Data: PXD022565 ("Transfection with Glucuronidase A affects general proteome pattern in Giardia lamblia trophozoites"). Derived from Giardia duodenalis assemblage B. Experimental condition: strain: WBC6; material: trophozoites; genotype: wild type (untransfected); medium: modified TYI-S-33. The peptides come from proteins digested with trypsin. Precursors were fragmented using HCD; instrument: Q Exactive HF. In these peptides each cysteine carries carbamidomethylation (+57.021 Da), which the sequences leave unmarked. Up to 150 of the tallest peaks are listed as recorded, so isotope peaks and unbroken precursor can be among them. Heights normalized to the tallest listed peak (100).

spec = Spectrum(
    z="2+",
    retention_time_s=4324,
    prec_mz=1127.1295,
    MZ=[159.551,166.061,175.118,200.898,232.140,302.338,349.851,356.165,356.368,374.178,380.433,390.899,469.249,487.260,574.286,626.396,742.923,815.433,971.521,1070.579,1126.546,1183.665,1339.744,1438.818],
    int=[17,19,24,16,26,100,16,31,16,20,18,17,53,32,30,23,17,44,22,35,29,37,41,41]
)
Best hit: [Acetyl]-MLSLSQIVGVIVDETPLAIGR (prob. 99%)
Molecular formula: C100H173N25O31S
Theoretical neutral mass: 2252.2450 Da
Error: -0.2 ppm
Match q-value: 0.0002
Residues whose order the peaks leave open: M1-S3, Q6-I7, V12-T15, P16-I19
Peak labels: 175.118 (y1), 232.140 (y2), 356.165 (b3-H2O), 374.178 (b3), 469.249 (b4-H2O), 487.260 (b4), 574.286 (b5), 626.396 (y6), 815.433 (b7), 971.521 (b9), 1070.579 (b10), 1183.665 (b11), 1339.744 (y13), 1438.818 (y14)